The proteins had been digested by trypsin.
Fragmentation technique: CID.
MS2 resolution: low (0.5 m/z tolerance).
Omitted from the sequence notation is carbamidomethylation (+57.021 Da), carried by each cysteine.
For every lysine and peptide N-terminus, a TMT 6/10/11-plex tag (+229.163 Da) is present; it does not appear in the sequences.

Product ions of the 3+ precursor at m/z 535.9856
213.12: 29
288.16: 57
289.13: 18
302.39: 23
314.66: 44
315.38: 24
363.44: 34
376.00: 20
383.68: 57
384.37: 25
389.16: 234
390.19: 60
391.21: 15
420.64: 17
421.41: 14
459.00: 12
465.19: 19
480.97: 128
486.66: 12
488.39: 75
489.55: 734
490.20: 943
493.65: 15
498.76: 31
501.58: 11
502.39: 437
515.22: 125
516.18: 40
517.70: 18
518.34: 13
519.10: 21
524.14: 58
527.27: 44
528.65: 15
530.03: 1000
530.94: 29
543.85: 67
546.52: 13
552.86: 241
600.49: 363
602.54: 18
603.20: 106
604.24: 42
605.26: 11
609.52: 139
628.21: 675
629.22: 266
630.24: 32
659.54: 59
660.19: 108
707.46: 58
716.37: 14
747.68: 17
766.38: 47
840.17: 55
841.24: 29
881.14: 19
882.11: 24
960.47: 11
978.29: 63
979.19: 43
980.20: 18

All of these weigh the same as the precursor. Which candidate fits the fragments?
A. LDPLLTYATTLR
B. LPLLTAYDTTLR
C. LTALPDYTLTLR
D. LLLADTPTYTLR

C: LTALPDYTLTLR. Matched ions (b and y): 4 for A, 7 for B, 14 for C and 4 for D.

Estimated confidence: 99%
Peak assignments: y2 288.16; y6^2 383.68; y3 389.16; y3+i 390.19; y8-H2O^2 or y8-NH3^2 480.97; y8^2 490.20; b7^2 or y4 502.39; b3 515.22; b3+i 516.18; p-H2O^3 530.03; b8-H2O^2 543.85; b8^2 552.86; b9-H2O^2 600.49; y5 603.20; y5+i 604.24; b9^2 609.52; b4 628.21; b4+i 629.22; b10^2 660.19; y6 766.38; y8 978.29; y8+i 979.19